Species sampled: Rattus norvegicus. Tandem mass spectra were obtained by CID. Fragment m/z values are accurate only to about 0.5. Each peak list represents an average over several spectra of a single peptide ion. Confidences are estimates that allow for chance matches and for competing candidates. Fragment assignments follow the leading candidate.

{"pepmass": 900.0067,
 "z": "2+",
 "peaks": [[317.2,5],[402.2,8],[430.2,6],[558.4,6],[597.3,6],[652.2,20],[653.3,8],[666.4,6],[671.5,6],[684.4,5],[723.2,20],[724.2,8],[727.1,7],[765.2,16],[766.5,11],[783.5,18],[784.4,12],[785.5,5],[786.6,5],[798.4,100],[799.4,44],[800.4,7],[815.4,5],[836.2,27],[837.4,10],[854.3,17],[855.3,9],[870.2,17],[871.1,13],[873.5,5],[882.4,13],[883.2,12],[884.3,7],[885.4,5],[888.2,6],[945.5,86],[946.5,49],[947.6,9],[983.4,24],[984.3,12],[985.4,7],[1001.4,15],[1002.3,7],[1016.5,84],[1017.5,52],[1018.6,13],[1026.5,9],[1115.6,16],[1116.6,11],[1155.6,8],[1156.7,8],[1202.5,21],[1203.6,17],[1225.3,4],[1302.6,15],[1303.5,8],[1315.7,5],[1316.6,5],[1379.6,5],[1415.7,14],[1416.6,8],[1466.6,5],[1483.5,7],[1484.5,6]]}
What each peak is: y4 = 402.2; y8 = 798.4; y9 +F = 945.5; y10 +A = 1016.5; y11 +V = 1115.6; y11++ = 558.4; y12 +S = 1202.5; y13 +L = 1315.7; b6 = 597.3; b8 +SV = 783.5; b9 +A = 854.3; b10 +F = 1001.4; b7-H2O = 666.4; b10-H2O = 983.4; b14-H2O = 1379.6; b8 M+1 = 784.4; y8 M+1 = 799.4; b9 M+1 = 855.3; y9 M+1 = 946.5; b10-H2O M+1 = 984.3; b10 M+1 = 1002.3; y10 M+1 = 1017.5; y11 M+1 = 1116.6; y12 M+1 = 1203.6; y13 M+1 = 1316.6
Matches:
1) LLGEALSVAFPEGIVAGR (90%)
Modified residues: none; Calculated mass: 1797.9989 Da; Bonds covered: 7 of 17; Protein match: Chloride channel protein ClC-Ka (Clcnka, Q06393); Residues: 439-456